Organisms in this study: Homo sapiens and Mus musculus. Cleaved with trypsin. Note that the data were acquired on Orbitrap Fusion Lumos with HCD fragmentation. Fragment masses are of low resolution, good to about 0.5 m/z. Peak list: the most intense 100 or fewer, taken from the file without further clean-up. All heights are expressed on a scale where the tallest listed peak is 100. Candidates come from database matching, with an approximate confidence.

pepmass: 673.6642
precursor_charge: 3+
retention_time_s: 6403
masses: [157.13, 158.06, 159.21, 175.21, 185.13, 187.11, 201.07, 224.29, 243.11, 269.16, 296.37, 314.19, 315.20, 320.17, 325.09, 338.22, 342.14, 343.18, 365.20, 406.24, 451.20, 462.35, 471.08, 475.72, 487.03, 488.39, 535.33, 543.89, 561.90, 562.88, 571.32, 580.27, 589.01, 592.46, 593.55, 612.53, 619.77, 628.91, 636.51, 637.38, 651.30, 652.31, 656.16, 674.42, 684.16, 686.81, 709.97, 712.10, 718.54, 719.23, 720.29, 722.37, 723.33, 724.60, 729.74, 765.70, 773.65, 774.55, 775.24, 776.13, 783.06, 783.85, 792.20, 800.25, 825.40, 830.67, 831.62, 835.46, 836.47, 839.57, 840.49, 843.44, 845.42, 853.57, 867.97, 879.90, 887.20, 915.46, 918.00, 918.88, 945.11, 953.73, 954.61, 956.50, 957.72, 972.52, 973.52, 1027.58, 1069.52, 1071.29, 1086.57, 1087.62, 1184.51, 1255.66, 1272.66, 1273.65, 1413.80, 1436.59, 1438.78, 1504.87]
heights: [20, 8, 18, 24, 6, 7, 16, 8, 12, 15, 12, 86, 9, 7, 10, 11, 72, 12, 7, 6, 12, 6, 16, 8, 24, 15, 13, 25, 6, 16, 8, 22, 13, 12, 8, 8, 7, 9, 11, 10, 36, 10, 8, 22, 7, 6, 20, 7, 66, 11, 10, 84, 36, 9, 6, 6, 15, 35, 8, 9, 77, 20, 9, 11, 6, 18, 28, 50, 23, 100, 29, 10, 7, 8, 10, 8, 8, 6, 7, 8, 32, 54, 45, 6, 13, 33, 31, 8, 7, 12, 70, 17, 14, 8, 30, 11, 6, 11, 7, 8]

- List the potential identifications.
  IC[+125.0477]LEYWNHLAAELYR
Est. probability: 0.99

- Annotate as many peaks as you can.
  175.21 y1 +R | 338.22 y2 +Y | 451.20 y3 +L | 580.27 y4 +E | 651.30 y5 +A | 722.37 y6 +A | 835.46 y7 +L | 972.52 y8 +H | 487.03 y8^2 | 1086.57 y9 +N | 543.89 y9^2 | 1272.66 y10 +W | 718.54 y11^2 +Y | 783.06 y12^2 +E | 839.57 y13^2 +L | 953.73 y14^2 +C[+125.0477] | 342.14 b2 +IC[+125.0477] | 1184.51 b8 | 157.13 y1-18 | 320.17 y2-18 | 1069.52 y9-17 | 1255.66 y10-17 | 915.46 b6-18 | 314.19 a2 | 325.09 y8^3 or b2-17 | 159.21 imm. W | 652.31 y5+i | 723.33 y6+i | 836.47 y7+i | 1087.62 y9+i | 1273.65 y10+i

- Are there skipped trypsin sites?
  The peptide contains none.